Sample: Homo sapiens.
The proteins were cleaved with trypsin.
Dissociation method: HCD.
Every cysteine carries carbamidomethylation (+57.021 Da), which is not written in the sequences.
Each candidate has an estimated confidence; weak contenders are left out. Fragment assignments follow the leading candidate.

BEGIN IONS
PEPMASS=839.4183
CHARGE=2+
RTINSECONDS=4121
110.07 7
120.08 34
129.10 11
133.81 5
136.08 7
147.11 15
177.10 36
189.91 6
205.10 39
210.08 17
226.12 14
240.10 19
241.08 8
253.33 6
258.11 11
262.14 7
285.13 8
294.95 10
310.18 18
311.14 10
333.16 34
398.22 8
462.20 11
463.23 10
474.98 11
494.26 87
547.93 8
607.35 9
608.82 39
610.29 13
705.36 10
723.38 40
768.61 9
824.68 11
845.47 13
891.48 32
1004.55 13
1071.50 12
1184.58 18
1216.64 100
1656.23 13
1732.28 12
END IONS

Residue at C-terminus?
K = lysine.

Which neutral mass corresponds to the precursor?
Result 1676.822 Da; calc: (m/z − 1.00728) × 2.

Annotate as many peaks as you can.
110.07 H immonium
120.08 F immonium
129.10 y1-H2O
136.08 Y immonium
147.11 y1
177.10 a2
205.10 b2
240.10 int QE-H2O
258.11 int QE
285.13 int HF
310.18 y2
333.16 b3
398.22 int IHF
462.20 b4
463.23 int PDIH
494.26 y4
607.35 y5
608.82 y10 2+
723.38 int PDIHFL
891.48 y7
1004.55 y8
1071.50 b9
1184.58 b10
1216.64 y10

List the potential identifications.
GFQEPDIHFLPSYK
Assignment confidence: 0.99

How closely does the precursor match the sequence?
The mass error is +1.3 ppm, as the calculated m/z is 839.4172.